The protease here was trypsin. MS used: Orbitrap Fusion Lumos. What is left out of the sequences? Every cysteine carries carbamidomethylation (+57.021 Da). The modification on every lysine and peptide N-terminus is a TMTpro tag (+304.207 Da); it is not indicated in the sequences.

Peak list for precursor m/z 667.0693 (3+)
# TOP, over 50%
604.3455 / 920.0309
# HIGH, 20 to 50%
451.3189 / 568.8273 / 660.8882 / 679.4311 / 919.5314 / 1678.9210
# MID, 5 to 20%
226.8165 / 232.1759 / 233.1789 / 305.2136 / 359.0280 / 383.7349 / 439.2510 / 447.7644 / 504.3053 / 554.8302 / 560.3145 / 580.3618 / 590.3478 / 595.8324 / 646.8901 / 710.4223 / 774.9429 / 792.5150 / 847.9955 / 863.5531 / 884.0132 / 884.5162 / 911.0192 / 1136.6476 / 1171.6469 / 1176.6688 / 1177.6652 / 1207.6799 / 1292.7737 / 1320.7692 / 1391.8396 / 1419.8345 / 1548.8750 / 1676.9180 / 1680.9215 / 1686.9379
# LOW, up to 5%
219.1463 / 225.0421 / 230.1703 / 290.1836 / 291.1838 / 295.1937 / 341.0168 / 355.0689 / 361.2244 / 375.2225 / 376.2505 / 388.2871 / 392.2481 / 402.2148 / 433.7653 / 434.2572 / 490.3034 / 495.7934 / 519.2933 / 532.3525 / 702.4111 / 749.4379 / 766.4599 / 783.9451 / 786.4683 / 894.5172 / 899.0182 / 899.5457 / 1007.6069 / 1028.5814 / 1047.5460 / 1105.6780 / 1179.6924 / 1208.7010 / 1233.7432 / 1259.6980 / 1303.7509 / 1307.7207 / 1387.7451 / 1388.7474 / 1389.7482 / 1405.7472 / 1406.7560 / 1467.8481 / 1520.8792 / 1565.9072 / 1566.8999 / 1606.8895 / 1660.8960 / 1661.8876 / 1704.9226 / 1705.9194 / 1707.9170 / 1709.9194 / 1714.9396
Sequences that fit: {"ARPHQLEAIVEK": "near certain, 99%"}
Molecular formula: C77[13C]14H153N21[15N]4O24; Calculated monoisotopic mass: 1998.1871 Da; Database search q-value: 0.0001; Precursor neutral mass: 1998.186 Da; Order not shown by the fragments: P3-H4
Peak assignments: 305.2136 = cleaved tag, 375.2225 = b4-NH3²⁺, 376.2505 = b1, 383.7349 = b4²⁺, 439.2510 = b5-NH3²⁺, 447.7644 = b5²⁺, 451.3189 = y1, 495.7934 = b6-NH3²⁺, 504.3053 = b6²⁺, 532.3525 = b2, 560.3145 = b7-NH3²⁺, 568.8273 = b7²⁺, 580.3618 = y2, 595.8324 = b8-NH3²⁺, 604.3455 = b8²⁺, 660.8882 = b9²⁺, 679.4311 = y3, 710.4223 = b10²⁺, 749.4379 = b4-NH3, 766.4599 = b4, 774.9429 = b11²⁺, 792.5150 = y4, 863.5531 = y5, 894.5172 = b5, 1007.6069 = b6, 1105.6780 = y7, 1136.6476 = b7, 1179.6924 = a8, 1207.6799 = b8, 1233.7432 = y8, 1292.7737 = a9, 1303.7509 = b9-NH3, 1320.7692 = b9, 1391.8396 = a10, 1419.8345 = b10, 1467.8481 = y10, 1520.8792 = a11, 1548.8750 = b11